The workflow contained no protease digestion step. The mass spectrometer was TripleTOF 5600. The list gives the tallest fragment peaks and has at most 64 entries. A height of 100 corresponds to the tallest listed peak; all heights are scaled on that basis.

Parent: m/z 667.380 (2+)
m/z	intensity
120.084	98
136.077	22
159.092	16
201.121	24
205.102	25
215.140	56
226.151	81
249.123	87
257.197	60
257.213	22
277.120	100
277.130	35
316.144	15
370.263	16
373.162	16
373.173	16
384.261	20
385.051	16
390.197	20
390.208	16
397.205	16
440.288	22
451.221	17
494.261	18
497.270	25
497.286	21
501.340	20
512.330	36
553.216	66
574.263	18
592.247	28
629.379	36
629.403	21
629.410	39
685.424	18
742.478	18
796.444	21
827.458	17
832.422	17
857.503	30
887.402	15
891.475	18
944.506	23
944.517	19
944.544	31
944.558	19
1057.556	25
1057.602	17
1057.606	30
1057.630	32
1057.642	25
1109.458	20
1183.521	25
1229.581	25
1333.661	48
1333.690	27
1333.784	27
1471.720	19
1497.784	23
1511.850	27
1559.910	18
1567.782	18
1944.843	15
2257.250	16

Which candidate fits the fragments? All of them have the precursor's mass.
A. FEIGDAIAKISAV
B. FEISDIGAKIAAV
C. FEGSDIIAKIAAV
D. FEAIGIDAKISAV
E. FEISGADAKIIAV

Candidate B. b and y ions matched to peaks: 4 for A, 8 for B, 3 for C, 2 for D and 5 for E.

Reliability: very high, 99%
Marked peaks:
a2 249.123
b2 277.120
int(SDIG) 373.173
int(AKIA) 384.261
b3 390.197
y5 501.340
y7 629.403
y8 742.478
y9 857.503
y10 944.544
b10-NH3 1057.556
y11 1057.630